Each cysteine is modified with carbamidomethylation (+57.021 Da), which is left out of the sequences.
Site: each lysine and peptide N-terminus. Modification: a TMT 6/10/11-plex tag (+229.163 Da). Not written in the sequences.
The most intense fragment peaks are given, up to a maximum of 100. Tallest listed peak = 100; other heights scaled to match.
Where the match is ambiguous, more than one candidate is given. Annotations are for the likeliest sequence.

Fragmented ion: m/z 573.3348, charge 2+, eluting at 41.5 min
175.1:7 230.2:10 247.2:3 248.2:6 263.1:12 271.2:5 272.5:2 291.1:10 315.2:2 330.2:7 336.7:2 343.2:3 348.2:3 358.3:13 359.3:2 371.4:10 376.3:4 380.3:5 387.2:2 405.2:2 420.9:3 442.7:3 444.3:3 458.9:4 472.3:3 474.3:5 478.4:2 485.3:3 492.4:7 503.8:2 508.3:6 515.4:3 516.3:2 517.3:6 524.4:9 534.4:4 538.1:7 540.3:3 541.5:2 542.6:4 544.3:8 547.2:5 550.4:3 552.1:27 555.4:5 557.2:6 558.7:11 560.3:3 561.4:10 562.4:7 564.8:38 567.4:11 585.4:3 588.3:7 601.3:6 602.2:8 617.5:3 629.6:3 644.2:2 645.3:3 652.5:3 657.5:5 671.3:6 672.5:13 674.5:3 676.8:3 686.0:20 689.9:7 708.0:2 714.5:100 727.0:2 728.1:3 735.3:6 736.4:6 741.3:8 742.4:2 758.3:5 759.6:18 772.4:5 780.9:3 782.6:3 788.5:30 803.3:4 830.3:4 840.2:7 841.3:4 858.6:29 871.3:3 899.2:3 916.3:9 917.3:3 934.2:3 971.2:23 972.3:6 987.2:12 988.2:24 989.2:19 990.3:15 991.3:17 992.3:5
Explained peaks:
175.1 y1
330.2 a1
358.3 b1
359.3 b1 M+1
474.3 y4
544.3 b2
564.8 prec-H2O++
585.4 y5-NH3
672.5 b3
788.5 y6
858.6 b5
Best candidate: QWQSVIR (confidence 99%)
Molecular formula: C49[13C]4H85N14[15N]O13
Calculated monoisotopic mass: 1144.6556 Da
Precursor error: -0.5 ppm
Matched intensity: 19%
Cleavages seen: 5 of 6
Species: Homo sapiens
Order taken from the database: S4-V5

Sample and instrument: The biological source of the sample is Homo sapiens. Recorded for this sample: run type: fraction series; material: hiPSC-derived pancreatic endocrine cells and adult pancreatic islets (mixed in TMT pool); extract: basic pH reversed-phase peptide fraction. The sample was digested using trypsin. Instrument = Orbitrap Fusion; fragmentation = CID. Fragment masses are of low resolution, good to about 0.5 m/z.